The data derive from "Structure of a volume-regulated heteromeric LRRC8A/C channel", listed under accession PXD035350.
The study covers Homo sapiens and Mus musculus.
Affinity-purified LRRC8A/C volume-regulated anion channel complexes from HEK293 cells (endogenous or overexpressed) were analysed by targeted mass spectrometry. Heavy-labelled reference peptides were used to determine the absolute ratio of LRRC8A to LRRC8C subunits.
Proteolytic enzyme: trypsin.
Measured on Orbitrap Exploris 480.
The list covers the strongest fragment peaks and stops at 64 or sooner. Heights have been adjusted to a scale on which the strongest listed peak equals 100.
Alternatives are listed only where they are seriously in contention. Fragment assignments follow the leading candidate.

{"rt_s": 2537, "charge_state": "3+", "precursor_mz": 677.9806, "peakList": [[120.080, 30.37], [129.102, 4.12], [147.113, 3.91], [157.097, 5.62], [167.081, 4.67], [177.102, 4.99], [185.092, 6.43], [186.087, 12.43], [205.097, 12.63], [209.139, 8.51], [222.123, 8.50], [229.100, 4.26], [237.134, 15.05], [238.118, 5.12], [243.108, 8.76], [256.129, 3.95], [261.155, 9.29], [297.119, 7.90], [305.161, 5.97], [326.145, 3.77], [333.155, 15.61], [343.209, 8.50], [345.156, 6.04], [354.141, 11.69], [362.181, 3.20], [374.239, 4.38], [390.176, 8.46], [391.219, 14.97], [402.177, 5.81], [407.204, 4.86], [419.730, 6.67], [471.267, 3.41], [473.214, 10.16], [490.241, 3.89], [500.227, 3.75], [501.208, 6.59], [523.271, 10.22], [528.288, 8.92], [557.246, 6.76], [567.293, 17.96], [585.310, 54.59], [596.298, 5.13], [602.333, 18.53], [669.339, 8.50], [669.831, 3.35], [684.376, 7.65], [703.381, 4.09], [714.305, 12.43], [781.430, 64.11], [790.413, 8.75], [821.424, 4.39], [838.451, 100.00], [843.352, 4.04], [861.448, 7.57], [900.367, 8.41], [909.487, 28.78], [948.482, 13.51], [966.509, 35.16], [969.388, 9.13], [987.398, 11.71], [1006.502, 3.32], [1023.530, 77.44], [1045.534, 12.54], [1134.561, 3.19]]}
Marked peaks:
| m/z | ion |
|---|---|
| 147.11 | y1 |
| 261.16 | y2 |
| 374.24 | y3 |
| 602.33 | y5 |
| 703.38 | y6 |
| 790.41 | y7 |
| 861.45 | y8 |
| 948.48 | y9 |
| 1045.53 | y10 |
| 523.27 | y10²⁺ |
| 237.13 | b2 |
| 714.31 | b7 |
| 843.35 | b8 |
| 900.37 | b9 |
| 987.40 | b10 |
| 129.10 | y1-H2O |
| 585.31 | y5-NH3 |
| 407.20 | b4-H2O |
| 969.39 | b10-H2O |
| 209.14 | a2 |
| 238.12 | PSA-H2O internal |
| 256.13 | PSA internal |
First choice: HVSTSSDEGSPSASTPMINK
Confidence in the match: confident, 99%
Lower-ranked matches: none
Chemical formula: C82H134N24O34S; Error: -0.8 ppm; Intensity explained: 28%; Measured neutral mass: 2030.920 Da; Residues whose order the peaks leave open: H1-V2, S3-D7, P16-M17